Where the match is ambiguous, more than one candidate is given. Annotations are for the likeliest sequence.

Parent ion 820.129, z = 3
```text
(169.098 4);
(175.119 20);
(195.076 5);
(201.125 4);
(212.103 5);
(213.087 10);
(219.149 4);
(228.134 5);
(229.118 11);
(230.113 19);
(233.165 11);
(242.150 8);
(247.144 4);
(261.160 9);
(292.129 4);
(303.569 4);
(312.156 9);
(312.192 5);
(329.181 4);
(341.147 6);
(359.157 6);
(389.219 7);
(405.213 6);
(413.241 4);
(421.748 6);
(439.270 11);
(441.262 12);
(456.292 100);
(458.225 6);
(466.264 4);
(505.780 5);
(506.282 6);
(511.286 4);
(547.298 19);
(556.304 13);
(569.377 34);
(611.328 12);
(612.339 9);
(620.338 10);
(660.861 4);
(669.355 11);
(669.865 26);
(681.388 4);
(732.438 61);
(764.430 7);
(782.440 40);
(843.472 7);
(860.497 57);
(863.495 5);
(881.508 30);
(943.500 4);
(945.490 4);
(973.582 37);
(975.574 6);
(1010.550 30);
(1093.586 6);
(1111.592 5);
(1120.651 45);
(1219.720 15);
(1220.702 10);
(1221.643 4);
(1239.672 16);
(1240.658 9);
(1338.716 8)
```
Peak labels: internal PA (169.098), y1 (175.119), internal VE-CO (201.125), internal TQ-H2O (212.103), internal VF-CO (219.149), internal QV (228.134), internal VE (229.118), internal TQ (230.113), internal FL-CO (233.165), internal LQ (242.150), internal VF (247.144), internal FL (261.160), internal QY (292.129), b3 (312.192), internal TQV (329.181), internal ETQ-H2O (341.147), internal ETQ (359.157), internal FLQ (389.219), internal LQY (405.213), b4 (413.241), y4-NH3 (439.270), y4 (456.292), internal VETQ (458.225), b5-H2O (466.264), internal PLTAQ (511.286), y5 (569.377), b6 (612.339), b7 (669.355), y6 (732.438), b8-H2O (764.430), b8 (782.440), y7-NH3 (843.472), y7 (860.497), b9-H2O (863.495), b9 (881.508), y8 (973.582), b10 (1010.550), b11-H2O (1093.586), b11 (1111.592), y9 (1120.651), y10 (1219.720), b12-H2O (1221.643), b13 (1338.716)
Possible identities:
1. TPLTAQGIVETQVFLQYLPAIR [95%]
Elemental formula: C114H184N28O32; Backbone bonds with an ion: 16 of 21; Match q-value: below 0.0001; Measured neutral mass: 2457.365 Da

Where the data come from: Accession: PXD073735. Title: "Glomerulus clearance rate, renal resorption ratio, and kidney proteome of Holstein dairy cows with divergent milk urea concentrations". The specimen is from Bos taurus. Conditions of this sample: strain: German Holstein; material: kidney cortex and medulla; medium: total mixed ration, 15% crude protein. For digestion, trypsin was used. Mass spectrometer used: Q Exactive HF.